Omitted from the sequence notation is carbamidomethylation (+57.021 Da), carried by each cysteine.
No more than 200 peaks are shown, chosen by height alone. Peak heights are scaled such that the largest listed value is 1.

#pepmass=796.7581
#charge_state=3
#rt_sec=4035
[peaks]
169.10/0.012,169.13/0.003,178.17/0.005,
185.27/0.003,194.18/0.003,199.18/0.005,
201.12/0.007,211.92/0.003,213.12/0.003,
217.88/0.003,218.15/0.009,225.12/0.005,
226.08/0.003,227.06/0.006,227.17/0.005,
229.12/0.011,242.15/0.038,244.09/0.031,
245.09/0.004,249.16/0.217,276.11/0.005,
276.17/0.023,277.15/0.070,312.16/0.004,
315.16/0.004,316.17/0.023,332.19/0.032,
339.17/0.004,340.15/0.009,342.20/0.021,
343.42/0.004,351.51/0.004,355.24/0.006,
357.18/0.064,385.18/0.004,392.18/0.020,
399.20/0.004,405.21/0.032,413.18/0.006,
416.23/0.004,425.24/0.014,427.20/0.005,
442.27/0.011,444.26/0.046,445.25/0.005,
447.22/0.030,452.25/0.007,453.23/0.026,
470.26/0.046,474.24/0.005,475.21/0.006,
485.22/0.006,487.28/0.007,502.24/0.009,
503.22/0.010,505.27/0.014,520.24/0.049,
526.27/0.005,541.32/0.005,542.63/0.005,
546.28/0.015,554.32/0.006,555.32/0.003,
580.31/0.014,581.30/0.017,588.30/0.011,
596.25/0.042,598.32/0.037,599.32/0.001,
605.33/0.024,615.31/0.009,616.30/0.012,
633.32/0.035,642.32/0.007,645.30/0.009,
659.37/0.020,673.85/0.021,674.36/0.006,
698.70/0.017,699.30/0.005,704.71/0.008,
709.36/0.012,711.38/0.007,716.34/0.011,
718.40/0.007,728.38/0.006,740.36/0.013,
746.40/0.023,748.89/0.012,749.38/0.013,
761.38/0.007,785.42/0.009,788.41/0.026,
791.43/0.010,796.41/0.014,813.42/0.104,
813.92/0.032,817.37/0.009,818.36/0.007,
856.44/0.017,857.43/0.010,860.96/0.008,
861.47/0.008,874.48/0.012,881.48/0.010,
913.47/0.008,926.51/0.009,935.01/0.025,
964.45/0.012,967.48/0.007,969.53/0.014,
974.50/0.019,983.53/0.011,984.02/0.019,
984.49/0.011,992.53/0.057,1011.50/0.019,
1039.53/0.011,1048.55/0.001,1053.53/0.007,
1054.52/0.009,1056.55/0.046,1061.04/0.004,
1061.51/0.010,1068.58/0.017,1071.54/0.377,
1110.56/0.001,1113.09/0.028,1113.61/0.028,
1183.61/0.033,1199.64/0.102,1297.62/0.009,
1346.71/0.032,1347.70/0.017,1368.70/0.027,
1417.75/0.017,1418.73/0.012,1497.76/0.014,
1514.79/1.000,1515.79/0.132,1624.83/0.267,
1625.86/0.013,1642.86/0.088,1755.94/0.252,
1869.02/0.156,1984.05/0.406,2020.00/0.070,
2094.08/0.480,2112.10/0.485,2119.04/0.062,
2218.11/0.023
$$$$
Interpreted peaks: 218.15 = y2; 332.19 = y3; 447.22 = y4; 546.28 = y5; 659.37 = y6; 788.41 = y7; 974.50 = y8; 1071.54 = y9; 1199.64 = y10; 1346.71 = y11; 673.85 = y11++; 1417.75 = y12; 1514.79 = y13; 1642.86 = y14; 1755.94 = y15; 1869.02 = y16; 935.01 = y16++; 1984.05 = y17; 992.53 = y17++; 2112.10 = y18; 1056.55 = y18++; 1113.09 = y19++; 277.15 = b2; 405.21 = b3; 520.24 = b4; 633.32 = b5; 746.40 = b6; 874.48 = b7; 201.12 = y2-NH3; 315.16 = y3-NH3; 1053.53 = y9-H2O; 1054.52 = y9-NH3; 1497.76 = y13-NH3; 748.89 = y13-H2O++; 749.38 = y13-NH3++; 1624.83 = y14-H2O; 813.42 = y14-NH3++; 926.51 = y16-NH3++; 983.53 = y17-H2O++; 984.02 = y17-NH3++; 2094.08 = y18-H2O; 502.24 = b4-H2O; 503.22 = b4-NH3; 615.31 = b5-H2O; 616.30 = b5-NH3; 856.44 = b7-H2O; 857.43 = b7-NH3; 913.47 = b15-NH3++; 249.16 = a2; 605.33 = a5; 169.10 = internal-PA; 199.18 = internal-LL-CO; 227.17 = internal-LL; 229.12 = internal-DL; 242.15 = internal-LQ; 244.09 = internal-QD; 276.17 = internal-FK; 316.17 = internal-PAF; 342.20 = internal-DLL; 355.24 = internal-LLQ; 357.18 = internal-LQD; 413.18 = internal-PWE; 444.26 = internal-PAFK; 470.26 = internal-LQDL; 526.27 = internal-PWEL; 740.36 = internal-PWELVD; 245.09 = internal-QD iso1; 813.92 = y14-NH3++ iso1; 1515.79 = y13 iso1
First choice: YLQDLLQPAFKPWELVDNAK (confidence 99%)
Modifications: none; Intensity explained: 85%; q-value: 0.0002; Organism: Drosophila melanogaster; Measured neutral mass: 2387.252 Da; Order not shown by the fragments: A19-K20

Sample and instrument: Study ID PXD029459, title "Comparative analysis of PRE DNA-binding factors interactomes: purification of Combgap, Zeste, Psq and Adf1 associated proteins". Species: Drosophila melanogaster. Affinity purification coupled to mass spectrometry was used to identify proteins associated with four Polycomb Response Element DNA-binding factors (Combgap, Psq, Zeste and Adf1) in Drosophila. Nuclear extracts from S2 cells were immunoprecipitated with polyclonal antibodies against each factor or with non-immune rabbit IgG as a control, each in triplicate. Sample conditions: strain: S2 cells; material: nuclear extract; extract: immunoprecipitation eluate. Proteolytic enzyme: trypsin. Acquisition instrument: Orbitrap Fusion Lumos.